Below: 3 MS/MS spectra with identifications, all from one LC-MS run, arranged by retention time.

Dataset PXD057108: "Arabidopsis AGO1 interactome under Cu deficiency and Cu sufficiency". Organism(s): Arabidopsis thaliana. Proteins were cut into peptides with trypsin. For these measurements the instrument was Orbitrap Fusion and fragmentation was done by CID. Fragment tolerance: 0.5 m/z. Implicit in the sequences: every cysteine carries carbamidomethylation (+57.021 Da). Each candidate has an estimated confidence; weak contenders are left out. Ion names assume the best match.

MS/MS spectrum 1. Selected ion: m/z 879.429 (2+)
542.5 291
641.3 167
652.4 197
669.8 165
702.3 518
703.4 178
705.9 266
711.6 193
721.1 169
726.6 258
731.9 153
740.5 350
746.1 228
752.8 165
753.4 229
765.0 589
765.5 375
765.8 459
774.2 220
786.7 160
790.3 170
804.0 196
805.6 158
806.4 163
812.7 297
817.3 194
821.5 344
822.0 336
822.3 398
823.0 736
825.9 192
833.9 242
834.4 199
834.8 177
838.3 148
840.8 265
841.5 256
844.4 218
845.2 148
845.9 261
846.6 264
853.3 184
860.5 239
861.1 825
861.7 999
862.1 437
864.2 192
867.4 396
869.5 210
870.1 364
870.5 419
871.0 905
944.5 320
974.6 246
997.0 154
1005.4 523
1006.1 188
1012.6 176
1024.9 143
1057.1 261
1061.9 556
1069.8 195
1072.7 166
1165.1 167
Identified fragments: 702.3: y6 | 870.5: parent-18^2 | 822.0: y14^2 | 944.5: y8 | 542.5: y5 | 703.4: y6 isotope | 1072.7: y9
Proposed peptide: DENNNVKLECPAINK
Confidence: very likely
Close rivals: n/a
Modifications: only the fixed ones | Explained intensity: 12% | Neutral mass: 1756.843 Da

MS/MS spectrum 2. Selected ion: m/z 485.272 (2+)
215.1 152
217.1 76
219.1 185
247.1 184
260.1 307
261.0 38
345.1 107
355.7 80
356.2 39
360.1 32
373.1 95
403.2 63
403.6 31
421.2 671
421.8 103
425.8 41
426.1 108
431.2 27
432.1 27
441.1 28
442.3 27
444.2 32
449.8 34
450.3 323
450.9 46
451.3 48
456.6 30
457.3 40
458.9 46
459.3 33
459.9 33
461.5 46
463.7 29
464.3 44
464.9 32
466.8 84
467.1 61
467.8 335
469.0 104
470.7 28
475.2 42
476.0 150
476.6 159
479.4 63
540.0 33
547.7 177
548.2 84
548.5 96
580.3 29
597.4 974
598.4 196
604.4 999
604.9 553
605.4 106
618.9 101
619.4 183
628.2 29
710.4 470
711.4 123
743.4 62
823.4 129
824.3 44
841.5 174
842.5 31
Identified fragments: 597.4: y4 | 421.2: y6^2 | 710.4: y5 | 450.3: y3 | 260.1: b3 | 598.4: y4 isotope | 841.5: y6 | 476.6: parent-18^2 | 823.4: b7 | 711.4: y5 isotope | 373.1: b4 | 355.7: y5^2 | 824.3: b7 isotope | 842.5: y6 isotope | 580.3: y4-17
Proposed peptide: GAMIFFRK
Confidence: very likely
Close rivals: n/a
Modifications: none | Explained intensity: 43% | Neutral mass: 968.529 Da

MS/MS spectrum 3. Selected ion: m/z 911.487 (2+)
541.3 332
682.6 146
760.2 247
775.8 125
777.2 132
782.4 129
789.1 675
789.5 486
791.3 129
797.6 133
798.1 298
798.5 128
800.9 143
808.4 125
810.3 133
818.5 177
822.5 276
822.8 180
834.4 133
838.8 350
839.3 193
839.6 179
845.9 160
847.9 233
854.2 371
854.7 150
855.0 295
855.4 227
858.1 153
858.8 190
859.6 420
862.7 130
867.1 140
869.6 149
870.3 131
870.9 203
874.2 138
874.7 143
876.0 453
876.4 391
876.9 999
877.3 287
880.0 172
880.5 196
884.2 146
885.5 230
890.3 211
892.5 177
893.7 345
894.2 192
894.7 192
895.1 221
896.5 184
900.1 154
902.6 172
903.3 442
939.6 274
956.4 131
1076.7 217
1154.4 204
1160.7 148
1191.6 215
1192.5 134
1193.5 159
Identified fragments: 789.1: b14^2 | 903.3: parent-17^2 | 541.3: b5 | 822.5: b8-18 | 939.6: b9 | 1076.7: b10 | 902.6: parent-18^2
Proposed peptide: VRLGDVISVHQCPDVK
Confidence: very likely
Close rivals: n/a
Modifications: only the fixed ones | Explained intensity: 16% | Neutral mass: 1820.959 Da